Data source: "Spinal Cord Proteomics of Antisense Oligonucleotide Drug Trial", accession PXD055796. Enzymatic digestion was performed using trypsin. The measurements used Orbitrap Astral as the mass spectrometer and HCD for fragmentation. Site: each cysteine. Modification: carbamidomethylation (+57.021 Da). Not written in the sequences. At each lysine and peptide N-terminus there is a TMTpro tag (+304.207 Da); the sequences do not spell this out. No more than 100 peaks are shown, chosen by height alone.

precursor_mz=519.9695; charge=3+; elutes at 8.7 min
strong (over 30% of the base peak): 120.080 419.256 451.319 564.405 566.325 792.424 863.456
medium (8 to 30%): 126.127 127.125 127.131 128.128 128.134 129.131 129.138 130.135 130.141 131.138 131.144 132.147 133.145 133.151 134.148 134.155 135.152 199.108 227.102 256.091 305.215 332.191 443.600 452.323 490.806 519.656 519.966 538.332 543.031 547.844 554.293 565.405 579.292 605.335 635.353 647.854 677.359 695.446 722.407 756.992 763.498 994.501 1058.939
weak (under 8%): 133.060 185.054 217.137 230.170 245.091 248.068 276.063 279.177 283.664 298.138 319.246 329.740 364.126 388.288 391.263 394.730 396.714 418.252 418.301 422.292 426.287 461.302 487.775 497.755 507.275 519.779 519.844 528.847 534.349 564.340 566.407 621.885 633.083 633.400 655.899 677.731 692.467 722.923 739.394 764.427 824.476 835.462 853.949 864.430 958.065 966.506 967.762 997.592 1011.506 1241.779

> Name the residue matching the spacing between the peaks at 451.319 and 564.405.
A residue mass of 113.084, that of leucine or isoleucine (L/I), matches the observed gap of 113.086.

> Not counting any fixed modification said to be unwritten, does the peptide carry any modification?
No, nothing to report.

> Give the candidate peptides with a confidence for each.
1) NFPEAMLK (99%)

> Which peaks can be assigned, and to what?
451.319 is y1+, 566.325 is b2+, 564.405 is y2+, 792.424 is b4+, 863.456 is b5+, 120.080 is immonium F, 419.256 is b1+, 129.131 is tag reporter, 128.134 is tag reporter, 130.135 is tag reporter, 134.155 is tag reporter, 130.141 is tag reporter, 227.102 is internal-PE, 134.148 is tag reporter, 128.128 is tag reporter, 127.131 is tag reporter, 132.147 is tag reporter, 129.138 is tag reporter, 133.145 is tag reporter, 131.138 is tag reporter, 994.501 is b6+, 131.144 is tag reporter, 519.966 is precursor+++, 135.152 is tag reporter, 565.405 is y2+ M+1, 127.125 is tag reporter, 538.332 is a2+, 695.446 is y3+, 126.127 is tag reporter, 452.323 is y1+ M+1, 199.108 is internal-PE-CO, 133.151 is tag reporter, 305.215 is tag ion, 566.407 is y2+ M+2, 764.427 is a4+, 298.138 is internal-PEA, 835.462 is a5+, 391.263 is a1+, 966.506 is a6+